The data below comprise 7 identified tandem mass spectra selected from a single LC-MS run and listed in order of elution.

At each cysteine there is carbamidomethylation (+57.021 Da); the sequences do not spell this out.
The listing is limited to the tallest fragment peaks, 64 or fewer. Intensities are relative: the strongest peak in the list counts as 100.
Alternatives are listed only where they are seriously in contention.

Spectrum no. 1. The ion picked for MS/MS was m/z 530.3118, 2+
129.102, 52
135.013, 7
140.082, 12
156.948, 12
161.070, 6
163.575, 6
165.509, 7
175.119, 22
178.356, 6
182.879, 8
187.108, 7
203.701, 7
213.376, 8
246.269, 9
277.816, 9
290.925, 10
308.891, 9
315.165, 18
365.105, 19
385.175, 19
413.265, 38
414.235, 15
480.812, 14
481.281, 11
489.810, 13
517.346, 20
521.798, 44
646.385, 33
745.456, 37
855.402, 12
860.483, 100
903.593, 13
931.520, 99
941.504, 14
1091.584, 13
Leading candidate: KADVELTKR (prob. 99%)
Intensity explained: 53% | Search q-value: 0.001 | Species: Candida albicans | Measured neutral mass: 1058.609 Da
Ions assigned: {"y1": 175.119, "b3": 315.165, "b4": 414.235, "y4": 517.346, "precursor-NH3 2+": 521.798, "y5": 646.385, "y6": 745.456, "y7": 860.483, "y8": 931.520}

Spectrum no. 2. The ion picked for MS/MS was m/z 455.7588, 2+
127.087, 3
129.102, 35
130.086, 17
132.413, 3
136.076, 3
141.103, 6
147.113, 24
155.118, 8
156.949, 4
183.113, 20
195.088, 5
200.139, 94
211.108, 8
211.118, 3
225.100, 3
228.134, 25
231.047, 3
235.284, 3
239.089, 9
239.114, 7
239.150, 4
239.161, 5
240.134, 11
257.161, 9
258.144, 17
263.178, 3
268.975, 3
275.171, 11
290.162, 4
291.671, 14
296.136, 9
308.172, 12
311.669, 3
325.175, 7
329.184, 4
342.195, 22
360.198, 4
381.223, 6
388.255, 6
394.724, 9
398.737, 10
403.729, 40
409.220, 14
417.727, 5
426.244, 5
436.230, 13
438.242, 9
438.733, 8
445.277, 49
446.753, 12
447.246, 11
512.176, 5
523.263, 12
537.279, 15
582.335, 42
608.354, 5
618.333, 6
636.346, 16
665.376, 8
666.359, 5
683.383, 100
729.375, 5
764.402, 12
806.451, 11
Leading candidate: NLTHGIQK (prob. 99%)
Intensity explained: 74% | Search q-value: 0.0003 | Species: Candida albicans | Measured neutral mass: 909.503 Da
Ions assigned: {"y1-H2O": 129.102, "y1-NH3": 130.086, "y1": 147.113, "internal HG": 195.088, "a2": 200.139, "b2-NH3": 211.108, "internal TH-CO": 211.118, "b2": 228.134, "internal TH": 239.114, "y2-H2O": 257.161, "y2-NH3": 258.144, "y2": 275.171, "y5 2+": 291.671, "internal THG": 296.136, "internal HGI": 308.172, "b3": 329.184, "y6 2+": 342.195, "y3": 388.255, "y7 2+": 398.737, "internal LTHG": 409.220, "internal HGIQ": 436.230, "y4": 445.277, "precursor-H2O 2+": 446.753, "precursor-NH3 2+": 447.246, "b5": 523.263, "y5": 582.335, "a6": 608.354, "b6-H2O": 618.333, "b6": 636.346, "y6-H2O": 665.376, "y6-NH3": 666.359, "y6": 683.383, "b7": 764.402}

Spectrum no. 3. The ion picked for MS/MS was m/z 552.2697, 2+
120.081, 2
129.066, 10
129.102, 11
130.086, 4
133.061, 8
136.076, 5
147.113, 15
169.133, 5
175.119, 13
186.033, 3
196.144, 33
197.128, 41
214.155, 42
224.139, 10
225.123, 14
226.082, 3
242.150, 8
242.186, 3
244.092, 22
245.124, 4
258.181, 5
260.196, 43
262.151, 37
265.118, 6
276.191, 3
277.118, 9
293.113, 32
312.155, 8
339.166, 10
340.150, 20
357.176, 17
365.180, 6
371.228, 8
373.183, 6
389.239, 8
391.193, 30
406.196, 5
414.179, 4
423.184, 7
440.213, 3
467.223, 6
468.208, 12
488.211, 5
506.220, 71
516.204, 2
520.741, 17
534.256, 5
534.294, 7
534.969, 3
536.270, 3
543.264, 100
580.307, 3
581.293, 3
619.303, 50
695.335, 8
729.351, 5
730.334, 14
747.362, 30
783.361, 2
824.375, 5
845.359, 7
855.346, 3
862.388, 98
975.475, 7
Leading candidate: QIDQIDESR (prob. 99%)
Intensity explained: 68% | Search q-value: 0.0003 | Species: Candida albicans | Measured neutral mass: 1102.525 Da
Ions assigned: {"y1": 175.119, "a2": 214.155, "b2-H2O": 224.139, "b2-NH3": 225.123, "b2": 242.150, "internal DQ": 244.092, "y2-NH3": 245.124, "y2": 262.151, "b3-H2O": 339.166, "b3-NH3": 340.150, "b3": 357.176, "y6-H2O 2+": 365.180, "y3-H2O": 373.183, "y3": 391.193, "y7-NH3 2+": 423.184, "b4-H2O": 467.223, "b4-NH3": 468.208, "y4-H2O": 488.211, "y4": 506.220, "precursor-H2O 2+": 543.264, "b5-H2O": 580.307, "b5-NH3": 581.293, "y5": 619.303, "b6-H2O": 695.335, "y6-H2O": 729.351, "y6-NH3": 730.334, "y6": 747.362, "b7-H2O": 824.375, "y7-NH3": 845.359, "y7": 862.388, "y8": 975.475}

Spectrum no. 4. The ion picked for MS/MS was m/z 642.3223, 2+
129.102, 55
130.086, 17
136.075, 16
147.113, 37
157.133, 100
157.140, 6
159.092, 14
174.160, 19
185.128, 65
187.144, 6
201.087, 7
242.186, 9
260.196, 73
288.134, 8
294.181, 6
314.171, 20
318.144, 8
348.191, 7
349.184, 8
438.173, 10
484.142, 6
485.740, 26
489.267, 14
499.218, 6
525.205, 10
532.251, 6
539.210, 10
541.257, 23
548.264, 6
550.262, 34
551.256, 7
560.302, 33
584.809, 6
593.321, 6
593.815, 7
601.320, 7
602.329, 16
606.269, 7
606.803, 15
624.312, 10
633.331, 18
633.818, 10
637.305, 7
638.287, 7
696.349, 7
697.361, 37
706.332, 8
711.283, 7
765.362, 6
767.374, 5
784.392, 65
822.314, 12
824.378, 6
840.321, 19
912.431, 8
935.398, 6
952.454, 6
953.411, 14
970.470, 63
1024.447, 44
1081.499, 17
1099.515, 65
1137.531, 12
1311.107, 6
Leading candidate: AIEWSHANDLK (prob. 99%)
Intensity explained: 73% | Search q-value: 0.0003 | Species: Candida albicans | Measured neutral mass: 1282.630 Da
Ions assigned: {"y1-H2O": 129.102, "y1-NH3": 130.086, "y1": 147.113, "a2": 157.133, "imm. W": 159.092, "b2": 185.128, "y2-H2O": 242.186, "y2": 260.196, "b3": 314.171, "y6 2+": 349.184, "internal HAND": 438.173, "y8 2+": 485.740, "y4": 489.267, "y9-H2O 2+": 541.257, "y9 2+": 550.262, "y5": 560.302, "y10 2+": 606.803, "y6": 697.361, "b6-H2O": 706.332, "y7-NH3": 767.374, "y7": 784.392, "y8-H2O": 952.454, "y8": 970.470, "b9": 1024.447, "y9-H2O": 1081.499, "y9": 1099.515, "b10": 1137.531}

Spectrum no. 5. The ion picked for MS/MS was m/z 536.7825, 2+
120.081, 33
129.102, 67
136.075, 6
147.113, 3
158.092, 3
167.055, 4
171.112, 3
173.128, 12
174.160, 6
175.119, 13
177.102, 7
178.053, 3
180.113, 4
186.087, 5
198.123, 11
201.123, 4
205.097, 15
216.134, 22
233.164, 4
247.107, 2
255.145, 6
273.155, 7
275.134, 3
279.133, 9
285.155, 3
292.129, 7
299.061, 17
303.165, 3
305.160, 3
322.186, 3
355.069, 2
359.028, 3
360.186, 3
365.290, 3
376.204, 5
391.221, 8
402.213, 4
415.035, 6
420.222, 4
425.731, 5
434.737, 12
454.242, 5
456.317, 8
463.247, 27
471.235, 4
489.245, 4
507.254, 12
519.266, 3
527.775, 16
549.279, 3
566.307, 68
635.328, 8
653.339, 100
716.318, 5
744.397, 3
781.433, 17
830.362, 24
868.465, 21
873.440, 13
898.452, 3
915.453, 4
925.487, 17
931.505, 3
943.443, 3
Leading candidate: FGSKSPFFR (prob. 99%)
Intensity explained: 66% | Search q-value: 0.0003 | Species: Candida albicans | Measured neutral mass: 1071.550 Da
Ions assigned: {"imm. F": 120.081, "y1-NH3": 158.092, "y1": 175.119, "a2": 177.102, "internal SK-H2O": 198.123, "b2": 205.097, "internal SK": 216.134, "internal GSK-H2O": 255.145, "internal GSK": 273.155, "internal SKS-H2O": 285.155, "b3": 292.129, "internal SKS": 303.165, "y2-NH3": 305.160, "y2": 322.186, "internal GSKS": 360.186, "y6 2+": 391.221, "b4-H2O": 402.213, "b4": 420.222, "y7-H2O 2+": 425.731, "y7 2+": 434.737, "y8-H2O 2+": 454.242, "y8 2+": 463.247, "b5-H2O": 489.245, "b5": 507.254, "precursor-H2O 2+": 527.775, "y4-NH3": 549.279, "y4": 566.307, "y5-H2O": 635.328, "y5": 653.339, "y6": 781.433, "y7": 868.465, "y8": 925.487}

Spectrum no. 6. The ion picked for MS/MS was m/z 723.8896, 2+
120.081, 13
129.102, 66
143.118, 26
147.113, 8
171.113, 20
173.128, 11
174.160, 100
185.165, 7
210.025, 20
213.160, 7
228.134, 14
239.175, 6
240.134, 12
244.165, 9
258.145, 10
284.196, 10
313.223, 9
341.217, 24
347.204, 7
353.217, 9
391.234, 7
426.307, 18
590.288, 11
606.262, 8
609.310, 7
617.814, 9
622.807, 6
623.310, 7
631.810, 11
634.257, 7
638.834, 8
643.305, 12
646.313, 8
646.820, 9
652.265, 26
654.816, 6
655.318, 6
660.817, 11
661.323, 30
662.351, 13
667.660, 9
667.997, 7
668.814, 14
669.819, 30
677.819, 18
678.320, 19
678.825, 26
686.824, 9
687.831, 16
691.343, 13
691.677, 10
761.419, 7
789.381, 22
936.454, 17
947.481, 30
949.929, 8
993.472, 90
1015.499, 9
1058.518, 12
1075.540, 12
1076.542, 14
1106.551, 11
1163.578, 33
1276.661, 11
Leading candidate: GILGIGFQANEATR (prob. 99%)
Intensity explained: 34% | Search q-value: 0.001 | Species: Candida albicans | Measured neutral mass: 1445.765 Da
Ions assigned: {"imm. F": 120.081, "a2": 143.118, "b2": 171.113, "internal GIG": 228.134, "b3": 284.196, "a4": 313.223, "b4": 341.217, "y3": 347.204, "y5": 590.288, "y12 2+": 638.834, "y6": 661.323, "y7": 789.381, "y8": 936.454, "y9": 993.472, "y10": 1106.551, "y11": 1163.578, "y12": 1276.661}

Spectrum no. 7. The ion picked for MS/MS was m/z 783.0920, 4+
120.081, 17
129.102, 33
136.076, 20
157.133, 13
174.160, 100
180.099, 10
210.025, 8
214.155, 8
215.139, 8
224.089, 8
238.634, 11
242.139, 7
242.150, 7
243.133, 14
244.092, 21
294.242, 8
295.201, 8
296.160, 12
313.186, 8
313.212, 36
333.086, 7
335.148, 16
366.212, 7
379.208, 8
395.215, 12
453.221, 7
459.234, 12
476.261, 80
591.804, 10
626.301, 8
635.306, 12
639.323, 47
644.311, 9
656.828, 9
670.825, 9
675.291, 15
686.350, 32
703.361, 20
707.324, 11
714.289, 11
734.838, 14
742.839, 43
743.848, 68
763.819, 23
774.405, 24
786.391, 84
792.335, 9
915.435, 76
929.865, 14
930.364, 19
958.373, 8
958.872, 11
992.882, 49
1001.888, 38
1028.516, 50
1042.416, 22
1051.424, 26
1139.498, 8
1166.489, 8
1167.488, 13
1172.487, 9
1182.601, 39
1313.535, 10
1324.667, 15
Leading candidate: DQYKDDDRDFEVGCDGSVIEFYPGFR (prob. 99%)
Intensity explained: 50% | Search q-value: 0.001 | Species: Candida albicans | Measured neutral mass: 3128.339 Da
Ions assigned: {"imm. F": 120.081, "imm. Y": 136.076, "internal IE-CO": 215.139, "y4 2+": 238.634, "internal IE": 243.133, "b2": 244.092, "internal GCD": 333.086, "y3": 379.208, "y4-NH3": 459.234, "y4": 476.261, "y5": 639.323, "b11 2+": 714.289, "b12 2+": 763.819, "y6": 786.391, "b13 2+": 792.335, "y7": 915.435, "b15 2+": 929.865, "b15 2+ isotope": 930.364, "b16 2+": 958.373, "b16 2+ isotope": 958.872, "b17-H2O 2+": 992.882, "b17 2+": 1001.888, "y8": 1028.516, "b18-H2O 2+": 1042.416, "b18 2+": 1051.424, "b20 2+": 1172.487}

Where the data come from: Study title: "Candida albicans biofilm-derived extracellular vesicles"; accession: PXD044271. Derived from Candida albicans. Biofilm EVs (20 µg protein) lysed in SDS with sonication, TCA precipitated, SP3 bead cleanup, DTT/IAA, Trypsin/Lys-C digestion; nanoLC (PepMap C18) coupled to Q Exactive, data-dependent MS/MS, Mascot search against Swiss-Prot Fungi. The sample: strain: SC5314; material: biofilm-derived extracellular vesicles; medium: RPMI 1640 with HEPES; time: 48 h biofilm growth. The protease used was trypsin. Tandem mass spectra were obtained on Q Exactive HF.